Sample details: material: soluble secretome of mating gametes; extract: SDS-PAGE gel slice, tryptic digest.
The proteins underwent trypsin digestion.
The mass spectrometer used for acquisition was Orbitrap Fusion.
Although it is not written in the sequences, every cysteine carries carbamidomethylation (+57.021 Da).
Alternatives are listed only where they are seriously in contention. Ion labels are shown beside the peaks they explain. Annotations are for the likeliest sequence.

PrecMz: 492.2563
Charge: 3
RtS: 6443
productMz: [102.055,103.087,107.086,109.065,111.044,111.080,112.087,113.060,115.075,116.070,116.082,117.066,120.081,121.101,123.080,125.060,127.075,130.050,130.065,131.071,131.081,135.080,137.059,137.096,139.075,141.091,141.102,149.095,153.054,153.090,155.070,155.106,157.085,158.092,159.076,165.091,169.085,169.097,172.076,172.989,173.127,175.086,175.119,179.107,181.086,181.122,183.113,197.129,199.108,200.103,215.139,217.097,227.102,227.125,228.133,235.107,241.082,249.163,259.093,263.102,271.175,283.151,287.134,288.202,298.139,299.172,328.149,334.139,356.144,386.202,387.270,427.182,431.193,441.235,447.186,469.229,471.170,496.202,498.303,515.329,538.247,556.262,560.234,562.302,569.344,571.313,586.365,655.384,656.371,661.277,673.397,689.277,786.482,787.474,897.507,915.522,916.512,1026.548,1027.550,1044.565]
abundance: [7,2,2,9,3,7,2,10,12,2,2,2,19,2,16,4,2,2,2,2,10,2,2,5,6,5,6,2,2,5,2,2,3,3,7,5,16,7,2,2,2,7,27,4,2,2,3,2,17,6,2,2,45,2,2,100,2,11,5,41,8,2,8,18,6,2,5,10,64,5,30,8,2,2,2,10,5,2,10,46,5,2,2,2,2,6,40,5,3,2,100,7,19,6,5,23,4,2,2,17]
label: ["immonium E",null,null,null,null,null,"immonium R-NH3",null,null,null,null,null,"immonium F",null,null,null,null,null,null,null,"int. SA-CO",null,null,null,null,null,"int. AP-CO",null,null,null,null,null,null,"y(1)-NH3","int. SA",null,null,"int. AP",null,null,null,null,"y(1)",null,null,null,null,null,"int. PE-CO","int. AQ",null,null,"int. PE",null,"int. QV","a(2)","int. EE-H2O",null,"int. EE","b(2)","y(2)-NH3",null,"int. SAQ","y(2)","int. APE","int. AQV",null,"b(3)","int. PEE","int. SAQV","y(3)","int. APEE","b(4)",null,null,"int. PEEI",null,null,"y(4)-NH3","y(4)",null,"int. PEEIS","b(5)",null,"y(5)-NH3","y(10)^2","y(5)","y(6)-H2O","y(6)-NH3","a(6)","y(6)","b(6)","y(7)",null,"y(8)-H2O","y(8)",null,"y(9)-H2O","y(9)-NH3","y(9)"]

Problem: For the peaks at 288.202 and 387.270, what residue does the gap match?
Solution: The gap comes to 99.068. The residue that fits is valine (V), residue mass 99.068.

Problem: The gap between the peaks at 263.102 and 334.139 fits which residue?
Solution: The observed gap, 71.037, agrees with the residue mass of alanine (A), 71.037.

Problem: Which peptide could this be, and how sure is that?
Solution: DFAPEEISAQVLR (99%)

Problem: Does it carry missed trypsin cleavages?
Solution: It has none.

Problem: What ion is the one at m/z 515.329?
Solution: The signal at m/z 515.329 is annotated y(4): the last 4 residues (QVLR), charge 1+.